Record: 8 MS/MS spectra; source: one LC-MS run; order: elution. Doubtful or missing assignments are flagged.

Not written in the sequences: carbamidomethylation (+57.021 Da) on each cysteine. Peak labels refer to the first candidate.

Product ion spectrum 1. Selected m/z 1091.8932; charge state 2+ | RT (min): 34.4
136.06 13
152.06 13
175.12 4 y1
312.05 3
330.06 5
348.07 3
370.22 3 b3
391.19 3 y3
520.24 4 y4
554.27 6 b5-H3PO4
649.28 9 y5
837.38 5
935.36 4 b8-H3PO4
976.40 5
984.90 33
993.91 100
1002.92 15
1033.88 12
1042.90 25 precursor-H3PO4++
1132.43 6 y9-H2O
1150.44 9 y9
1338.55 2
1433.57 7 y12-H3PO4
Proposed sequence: NVRS[+79.9663]DVS[+79.9663]DQEEDEESER 90%

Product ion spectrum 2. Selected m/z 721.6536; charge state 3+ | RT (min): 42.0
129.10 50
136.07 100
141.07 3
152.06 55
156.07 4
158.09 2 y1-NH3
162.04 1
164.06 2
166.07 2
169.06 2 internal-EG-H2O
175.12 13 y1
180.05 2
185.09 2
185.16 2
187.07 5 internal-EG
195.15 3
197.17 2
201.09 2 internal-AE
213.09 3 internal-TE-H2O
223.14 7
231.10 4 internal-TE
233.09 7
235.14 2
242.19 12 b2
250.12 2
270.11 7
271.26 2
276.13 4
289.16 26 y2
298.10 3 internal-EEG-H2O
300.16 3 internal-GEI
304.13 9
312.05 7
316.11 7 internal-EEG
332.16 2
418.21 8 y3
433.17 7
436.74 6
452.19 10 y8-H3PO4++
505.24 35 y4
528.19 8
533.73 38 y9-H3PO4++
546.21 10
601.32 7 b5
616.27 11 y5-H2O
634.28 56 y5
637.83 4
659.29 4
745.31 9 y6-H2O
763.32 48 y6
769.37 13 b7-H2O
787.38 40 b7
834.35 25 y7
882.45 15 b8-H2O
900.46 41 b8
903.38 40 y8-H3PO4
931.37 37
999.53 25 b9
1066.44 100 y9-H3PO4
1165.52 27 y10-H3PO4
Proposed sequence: LKTEEGEIVYS[+79.9663]AEESENR 99%

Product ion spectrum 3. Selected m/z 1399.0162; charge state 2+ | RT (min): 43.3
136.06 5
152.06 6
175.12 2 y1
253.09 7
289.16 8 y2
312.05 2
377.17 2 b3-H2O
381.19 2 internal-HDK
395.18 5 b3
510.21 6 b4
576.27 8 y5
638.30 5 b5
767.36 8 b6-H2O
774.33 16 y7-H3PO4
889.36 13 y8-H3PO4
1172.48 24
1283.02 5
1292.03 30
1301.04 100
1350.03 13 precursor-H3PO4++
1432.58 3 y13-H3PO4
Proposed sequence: WAHDKFS[+79.9663]GEEGEIEDDES[+79.9663]GTENR 85%

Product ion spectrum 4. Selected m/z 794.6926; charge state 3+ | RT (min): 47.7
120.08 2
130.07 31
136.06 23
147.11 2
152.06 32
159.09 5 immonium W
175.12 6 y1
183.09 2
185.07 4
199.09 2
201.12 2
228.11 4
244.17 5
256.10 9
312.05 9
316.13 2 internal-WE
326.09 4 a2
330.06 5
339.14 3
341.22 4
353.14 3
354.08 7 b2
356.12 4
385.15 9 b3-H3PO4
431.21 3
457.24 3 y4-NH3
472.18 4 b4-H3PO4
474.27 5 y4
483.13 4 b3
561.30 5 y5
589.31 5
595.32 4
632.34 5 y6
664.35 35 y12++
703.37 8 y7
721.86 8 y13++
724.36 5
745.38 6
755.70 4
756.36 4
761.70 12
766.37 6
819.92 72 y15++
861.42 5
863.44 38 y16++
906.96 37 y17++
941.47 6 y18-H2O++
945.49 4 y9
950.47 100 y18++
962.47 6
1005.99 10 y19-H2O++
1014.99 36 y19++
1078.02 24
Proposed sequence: S[+79.9663]WESSSPVDRPELEAASPTTR 99%

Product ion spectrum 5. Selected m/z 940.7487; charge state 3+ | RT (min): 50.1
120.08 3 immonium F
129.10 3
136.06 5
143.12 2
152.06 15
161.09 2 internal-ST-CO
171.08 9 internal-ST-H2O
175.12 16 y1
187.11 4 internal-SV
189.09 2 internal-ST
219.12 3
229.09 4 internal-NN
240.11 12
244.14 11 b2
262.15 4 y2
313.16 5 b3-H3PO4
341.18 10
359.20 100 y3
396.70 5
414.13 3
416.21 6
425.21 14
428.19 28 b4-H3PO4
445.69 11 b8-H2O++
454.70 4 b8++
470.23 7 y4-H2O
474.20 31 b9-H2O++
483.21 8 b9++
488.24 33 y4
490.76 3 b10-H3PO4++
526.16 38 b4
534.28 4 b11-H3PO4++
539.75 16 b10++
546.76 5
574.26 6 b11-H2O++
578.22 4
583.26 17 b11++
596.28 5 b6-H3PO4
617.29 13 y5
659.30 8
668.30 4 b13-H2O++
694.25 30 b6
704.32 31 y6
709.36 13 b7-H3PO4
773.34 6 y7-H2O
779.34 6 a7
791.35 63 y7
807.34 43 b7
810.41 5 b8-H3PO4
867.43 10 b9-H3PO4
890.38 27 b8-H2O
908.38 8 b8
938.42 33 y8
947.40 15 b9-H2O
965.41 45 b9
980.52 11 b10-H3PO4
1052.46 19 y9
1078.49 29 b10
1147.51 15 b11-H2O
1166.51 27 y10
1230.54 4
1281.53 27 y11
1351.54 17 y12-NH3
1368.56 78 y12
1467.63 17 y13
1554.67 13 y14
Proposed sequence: RSS[+79.9663]DPALTGLSTSVSDNNFSSEEPSR 65% or RS[+79.9663]SDPALTGLSTSVSDNNFSSEEPSR 35%

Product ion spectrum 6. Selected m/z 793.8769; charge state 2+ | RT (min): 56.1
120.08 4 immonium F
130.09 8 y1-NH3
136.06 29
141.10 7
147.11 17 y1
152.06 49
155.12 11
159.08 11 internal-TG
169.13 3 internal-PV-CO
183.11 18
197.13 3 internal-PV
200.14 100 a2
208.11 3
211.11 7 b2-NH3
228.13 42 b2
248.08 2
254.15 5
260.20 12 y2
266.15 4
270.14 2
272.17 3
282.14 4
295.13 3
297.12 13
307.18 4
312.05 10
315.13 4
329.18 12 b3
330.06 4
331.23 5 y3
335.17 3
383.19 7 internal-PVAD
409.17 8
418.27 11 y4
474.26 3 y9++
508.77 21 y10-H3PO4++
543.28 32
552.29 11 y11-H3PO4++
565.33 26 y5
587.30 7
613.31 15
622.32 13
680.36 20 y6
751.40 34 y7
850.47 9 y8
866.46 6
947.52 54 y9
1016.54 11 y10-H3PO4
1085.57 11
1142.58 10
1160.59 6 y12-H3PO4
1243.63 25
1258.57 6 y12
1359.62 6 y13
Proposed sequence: NITGSS[+79.9663]PVADFSAIK 98%

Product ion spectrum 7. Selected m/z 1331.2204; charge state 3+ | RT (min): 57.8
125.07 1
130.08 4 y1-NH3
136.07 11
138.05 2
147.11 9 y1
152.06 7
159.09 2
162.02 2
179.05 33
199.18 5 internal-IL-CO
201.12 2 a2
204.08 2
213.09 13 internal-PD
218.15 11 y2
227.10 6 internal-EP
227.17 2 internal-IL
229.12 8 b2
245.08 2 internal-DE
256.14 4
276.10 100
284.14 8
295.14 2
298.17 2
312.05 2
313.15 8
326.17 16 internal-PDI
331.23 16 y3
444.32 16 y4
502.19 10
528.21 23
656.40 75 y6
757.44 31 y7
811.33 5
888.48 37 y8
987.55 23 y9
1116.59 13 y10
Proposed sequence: IDEPNT[+79.9663]PYHNM[+15.9949]IGDDEDAYSDSEGNEVMTPDILAK 45% or IDEPNTPYHNM[+15.9949]IGDDEDAYSDS[+79.9663]EGNEVMTPDILAK 25% or IDEPNTPYHNM[+15.9949]IGDDEDAYS[+79.9663]DSEGNEVMTPDILAK 20%

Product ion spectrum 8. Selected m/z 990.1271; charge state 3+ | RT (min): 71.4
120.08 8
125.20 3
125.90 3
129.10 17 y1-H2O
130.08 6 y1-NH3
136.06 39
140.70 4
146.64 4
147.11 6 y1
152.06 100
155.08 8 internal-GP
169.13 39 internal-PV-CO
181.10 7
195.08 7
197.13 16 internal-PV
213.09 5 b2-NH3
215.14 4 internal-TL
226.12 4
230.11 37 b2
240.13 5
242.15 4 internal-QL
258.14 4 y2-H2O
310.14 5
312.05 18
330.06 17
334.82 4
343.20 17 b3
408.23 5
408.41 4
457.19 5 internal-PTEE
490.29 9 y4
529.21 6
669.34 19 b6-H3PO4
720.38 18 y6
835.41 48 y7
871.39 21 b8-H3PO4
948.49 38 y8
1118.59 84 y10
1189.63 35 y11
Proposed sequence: TQLAS[+79.9663]WSDPTEETGPVAGILDTETLEK 45% or TQLASWS[+79.9663]DPTEETGPVAGILDTETLEK 25% or TQLASWSDPTEET[+79.9663]GPVAGILDTETLEK 10% or TQLASWSDPT[+79.9663]EETGPVAGILDTETLEK 5%

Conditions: The sample analysed here came from Mus musculus. The study asks how doxorubicin-induced reprogramming of tumour endothelial cells alters angiocrine signalling and promotes chemoresistance in the MMTV-PyMT mouse breast cancer model. For phosphoproteomics, MMTV-PyMT tumour-derived cancer cells were primed with conditioned media from tumour endothelial cells treated with vehicle or doxorubicin, then treated with vehicle (PBS) or doxorubicin for 45 minutes or 2 days. Experimental condition: strain: MMTV-PyMT tumour-derived cancer cells; material: cultured tumour epithelial cells; time: 2 days; extract: phosphopeptides (TiO2 enrichment). Proteins were proteolysed with trypsin. The data come from Q Exactive.